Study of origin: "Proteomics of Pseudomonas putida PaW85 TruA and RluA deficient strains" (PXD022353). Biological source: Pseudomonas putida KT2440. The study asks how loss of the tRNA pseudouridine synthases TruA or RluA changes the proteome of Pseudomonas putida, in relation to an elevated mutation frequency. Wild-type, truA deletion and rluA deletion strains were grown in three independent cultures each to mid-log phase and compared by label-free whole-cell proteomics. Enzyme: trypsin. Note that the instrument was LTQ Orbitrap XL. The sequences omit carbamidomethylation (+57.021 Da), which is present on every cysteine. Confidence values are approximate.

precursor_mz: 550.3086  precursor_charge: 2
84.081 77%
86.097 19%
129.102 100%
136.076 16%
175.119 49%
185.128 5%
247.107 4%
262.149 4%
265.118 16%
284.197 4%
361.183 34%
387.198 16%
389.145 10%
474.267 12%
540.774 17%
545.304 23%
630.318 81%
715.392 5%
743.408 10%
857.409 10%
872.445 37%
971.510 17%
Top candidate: KVEIPAAESR (99%)
Molecular formula: C47H82N14O16
Monoisotopic mass: 1098.6033 Da
Matched intensity: 52%
Backbone bonds with an ion: 6 of 9
Protein: ABC-type dipeptide transporter (dppD, Q88PH1)
Residues: 136-145
Order not fixed by the main ion series: P5-E8
Identified fragments: 175.119 (y1), 262.149 (y2), 630.318 (y6), 743.408 (y7), 872.445 (y8), 971.510 (y9), 84.081 (imm(K-17)), 86.097 (imm(L/I))